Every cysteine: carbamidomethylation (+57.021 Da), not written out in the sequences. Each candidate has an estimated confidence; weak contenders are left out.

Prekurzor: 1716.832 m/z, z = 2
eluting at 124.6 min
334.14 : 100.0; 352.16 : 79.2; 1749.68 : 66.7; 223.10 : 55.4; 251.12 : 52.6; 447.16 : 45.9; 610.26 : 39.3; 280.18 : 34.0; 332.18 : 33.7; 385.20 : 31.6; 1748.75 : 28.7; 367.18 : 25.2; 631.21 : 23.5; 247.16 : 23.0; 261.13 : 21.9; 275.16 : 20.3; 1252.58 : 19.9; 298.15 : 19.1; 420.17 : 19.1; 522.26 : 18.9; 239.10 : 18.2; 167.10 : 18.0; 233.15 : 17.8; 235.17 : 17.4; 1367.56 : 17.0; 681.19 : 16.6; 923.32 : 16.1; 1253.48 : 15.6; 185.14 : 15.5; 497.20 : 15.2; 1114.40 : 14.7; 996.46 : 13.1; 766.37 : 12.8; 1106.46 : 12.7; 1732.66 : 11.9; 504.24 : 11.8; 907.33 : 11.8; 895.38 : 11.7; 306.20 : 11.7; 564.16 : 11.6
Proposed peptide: SYTLPSLPYAYDALEPHFDKQTMEIHHTK (prob. 0.90)
Mods: none
Formula: C157H230N38O47S
From protein: Superoxide dismutase [Mn] (sodA, P66828)
Species: Escherichia coli
Peak assignments:
y3	385.20
y4	522.26
y7	895.38
y8	996.46
y10	1252.58
y11	1367.56
y14	1748.75
b2	251.12
b3	352.16
y3-H2O	367.18
y4-H2O	504.24
y9-H2O	1106.46
b2-H2O	233.15
b3-H2O	334.14
b4-H2O	447.16
b6-H2O	631.21
a2	223.10
y10 13C	1253.48

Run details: Sample from Escherichia coli. Sample conditions: material: cells. Cleaved with trypsin. Acquisition instrument: Orbitrap Fusion Lumos. Fragment masses are of low resolution, good to about 0.5 m/z.